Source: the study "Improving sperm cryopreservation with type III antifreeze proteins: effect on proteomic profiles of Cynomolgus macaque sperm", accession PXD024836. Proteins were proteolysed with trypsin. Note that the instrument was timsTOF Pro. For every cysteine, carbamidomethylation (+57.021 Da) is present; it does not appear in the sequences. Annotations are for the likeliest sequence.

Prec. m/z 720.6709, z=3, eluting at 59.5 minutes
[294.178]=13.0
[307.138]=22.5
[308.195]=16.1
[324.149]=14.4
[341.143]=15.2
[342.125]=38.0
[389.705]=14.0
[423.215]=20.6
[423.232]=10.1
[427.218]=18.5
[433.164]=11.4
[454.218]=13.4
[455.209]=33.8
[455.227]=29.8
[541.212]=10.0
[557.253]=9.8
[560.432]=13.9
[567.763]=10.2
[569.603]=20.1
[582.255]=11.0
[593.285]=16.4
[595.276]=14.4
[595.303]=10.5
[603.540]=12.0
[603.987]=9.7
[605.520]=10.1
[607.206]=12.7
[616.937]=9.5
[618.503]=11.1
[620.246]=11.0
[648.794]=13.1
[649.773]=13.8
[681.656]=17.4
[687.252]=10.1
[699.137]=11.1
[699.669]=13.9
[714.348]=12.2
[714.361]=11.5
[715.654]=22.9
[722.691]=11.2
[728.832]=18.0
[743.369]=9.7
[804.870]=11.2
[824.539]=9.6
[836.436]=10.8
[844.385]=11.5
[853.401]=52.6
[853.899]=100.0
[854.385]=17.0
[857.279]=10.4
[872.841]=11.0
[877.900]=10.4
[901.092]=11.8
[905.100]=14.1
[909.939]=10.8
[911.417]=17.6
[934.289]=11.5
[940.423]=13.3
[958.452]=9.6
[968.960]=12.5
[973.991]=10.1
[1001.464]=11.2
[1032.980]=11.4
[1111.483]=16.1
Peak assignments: no assignments
Potential peptides: no peptide assigned
Observed mass: 2158.991 Da